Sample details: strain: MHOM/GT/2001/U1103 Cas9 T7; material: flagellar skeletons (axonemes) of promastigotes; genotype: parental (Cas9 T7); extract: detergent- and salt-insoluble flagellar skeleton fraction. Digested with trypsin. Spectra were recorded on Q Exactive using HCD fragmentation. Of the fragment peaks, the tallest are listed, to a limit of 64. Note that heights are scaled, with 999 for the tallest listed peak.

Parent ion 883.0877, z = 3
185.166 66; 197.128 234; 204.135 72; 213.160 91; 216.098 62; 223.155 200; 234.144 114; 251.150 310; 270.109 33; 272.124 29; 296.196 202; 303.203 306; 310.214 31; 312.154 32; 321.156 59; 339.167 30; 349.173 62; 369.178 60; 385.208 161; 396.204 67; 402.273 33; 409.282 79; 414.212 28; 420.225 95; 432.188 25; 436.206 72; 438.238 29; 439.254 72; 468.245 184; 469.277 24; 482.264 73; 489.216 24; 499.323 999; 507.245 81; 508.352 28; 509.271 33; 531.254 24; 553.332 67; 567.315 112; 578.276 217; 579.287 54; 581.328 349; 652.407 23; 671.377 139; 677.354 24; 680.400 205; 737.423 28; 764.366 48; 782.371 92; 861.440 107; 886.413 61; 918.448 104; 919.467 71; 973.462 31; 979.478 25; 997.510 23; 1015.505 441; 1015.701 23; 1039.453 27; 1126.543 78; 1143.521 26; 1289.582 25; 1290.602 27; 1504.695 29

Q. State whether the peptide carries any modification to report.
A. Nope.

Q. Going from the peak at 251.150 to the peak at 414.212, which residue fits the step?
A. The step is 163.062; tyrosine (Y) has residue mass 163.063 and matches it.

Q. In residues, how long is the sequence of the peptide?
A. 26 residues long.

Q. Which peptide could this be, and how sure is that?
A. HLYTSHFSSTGASQQPGPSVAASDSK
Confidence in the match: confident

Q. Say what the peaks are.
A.
ion	m/z
internal GAS	216.098
a2	223.155
y2	234.144
b2	251.150
internal PGPS	339.167
y3	349.173
b3-H2O	396.204
b3	414.212
y4	436.206
internal PGPSV	438.238
y5	507.245
internal PGPSVA	509.271
y6	578.276
y7	677.354
y8	764.366
y9	861.440
b7	886.413
y10	918.448
b8	973.462
y11-H2O	997.510
y11	1015.505
y12-NH3	1126.543
b10-H2O	1143.521
b12	1289.582
b14	1504.695